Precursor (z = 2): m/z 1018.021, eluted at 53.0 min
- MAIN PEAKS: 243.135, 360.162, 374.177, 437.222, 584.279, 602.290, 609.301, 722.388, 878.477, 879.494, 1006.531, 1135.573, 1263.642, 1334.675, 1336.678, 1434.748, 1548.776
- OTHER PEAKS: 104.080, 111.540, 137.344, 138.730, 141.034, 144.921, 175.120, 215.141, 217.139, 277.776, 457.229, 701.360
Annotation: 175.120 is y1 +R, 437.222 is y3 +FD, 609.301 is y5 +TA, 722.388 is y6 +I, 878.477 is y8 +GV, 1006.531 is y9 +Q, 1135.573 is y10 +E, 1263.642 is y11 +Q, 1334.675 is y12 +A, 1548.776 is y14 +DV, 243.135 is b2 +LE, 374.177 is b3 +M, 602.290 is b5 +ID, 701.360 is b6 +V, 584.279 is b5-18, 215.141 is a2, 360.162 is internal-MID
Sequences that fit:
1) LEMIDVAQEQGVITAFDR [99%]
Formula: C88H143N23O30S
Calculated monoisotopic mass: 2034.0092 Da
Bond coverage: 13 of 17
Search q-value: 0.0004
Specificity: one end was not made by the enzyme
Stretches of unproven order: L1-E2, G11-V12, T14-A15, F16-D17

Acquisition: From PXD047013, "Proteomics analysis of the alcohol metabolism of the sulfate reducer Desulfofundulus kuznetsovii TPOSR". Sample source (organism): Desulfofundulus sp. TPOSR. Enzyme: trypsin. Acquisition details: instrument Orbitrap Exploris 480, fragmentation HCD.